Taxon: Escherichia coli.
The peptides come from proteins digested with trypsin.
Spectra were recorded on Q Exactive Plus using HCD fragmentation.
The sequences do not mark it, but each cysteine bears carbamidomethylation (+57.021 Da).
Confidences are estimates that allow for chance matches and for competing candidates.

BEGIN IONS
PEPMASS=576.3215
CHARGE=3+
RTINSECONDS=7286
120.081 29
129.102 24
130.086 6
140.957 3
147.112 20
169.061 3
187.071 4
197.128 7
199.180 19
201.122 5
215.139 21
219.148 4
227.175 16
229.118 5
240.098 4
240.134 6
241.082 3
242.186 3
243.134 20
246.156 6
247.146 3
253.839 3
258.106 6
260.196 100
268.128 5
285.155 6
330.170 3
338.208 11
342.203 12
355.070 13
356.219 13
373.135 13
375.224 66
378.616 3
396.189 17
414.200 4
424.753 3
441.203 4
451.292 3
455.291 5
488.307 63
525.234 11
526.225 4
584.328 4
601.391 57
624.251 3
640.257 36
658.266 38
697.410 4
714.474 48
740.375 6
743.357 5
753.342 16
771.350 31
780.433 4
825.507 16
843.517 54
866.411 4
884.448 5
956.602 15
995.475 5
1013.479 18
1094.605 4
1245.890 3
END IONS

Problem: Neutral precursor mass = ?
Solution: Subtract 1.00728 from the m/z and multiply the result by 3: 1725.943 Da.

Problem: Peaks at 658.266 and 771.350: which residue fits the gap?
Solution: Between the peaks lies a gap of 113.084, matching leucine or isoleucine (L/I), for which the residue mass is 113.084.

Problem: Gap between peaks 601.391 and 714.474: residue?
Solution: Peak-to-peak difference 113.083; matches leucine or isoleucine (L/I), residue mass 113.084.

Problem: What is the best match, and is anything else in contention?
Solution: EGVQEDILEILLN(+0.98)LK (near certain)

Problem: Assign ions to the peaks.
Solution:
m/z 129.102: y1-H2O
m/z 130.086: y1-NH3
m/z 147.112: y1
m/z 169.061: b2-H2O
m/z 187.071: b2
m/z 199.180: internal-IL-CO
m/z 201.122: internal-DI-CO
m/z 215.139: internal-LE-CO
m/z 227.175: internal-IL
m/z 229.118: internal-DI
m/z 240.098: internal-QE-H2O
m/z 242.186: y2-H2O
m/z 243.134: internal-LE
m/z 258.106: internal-QE
m/z 260.196: y2
m/z 268.128: b3-H2O
m/z 285.155: internal-GVQ
m/z 338.208: internal-ILE-H2O
m/z 342.203: internal-DIL
m/z 356.219: internal-ILE
m/z 373.135: internal-QED
m/z 375.224: y3
m/z 396.189: b4-H2O
m/z 414.200: b4
m/z 488.307: y4
m/z 525.234: b5-H2O
m/z 601.391: y5
m/z 640.257: b6-H2O
m/z 658.266: b6
m/z 714.474: y6
m/z 743.357: a7
m/z 753.342: b7-H2O
m/z 771.350: b7
m/z 825.507: y7-H2O
m/z 843.517: y7
m/z 956.602: y8
m/z 995.475: b9-H2O
m/z 1013.479: b9

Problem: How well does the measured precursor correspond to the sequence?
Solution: m/z (calc) = 576.3206; error = +1.5 ppm.

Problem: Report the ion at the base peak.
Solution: The identity of the m/z 260.196 peak is y2: the last 2 residues (LK), charge 1+.

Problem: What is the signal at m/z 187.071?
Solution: Peak at m/z 187.071, assigned b2: the first 2 residues (EG), charge 1+.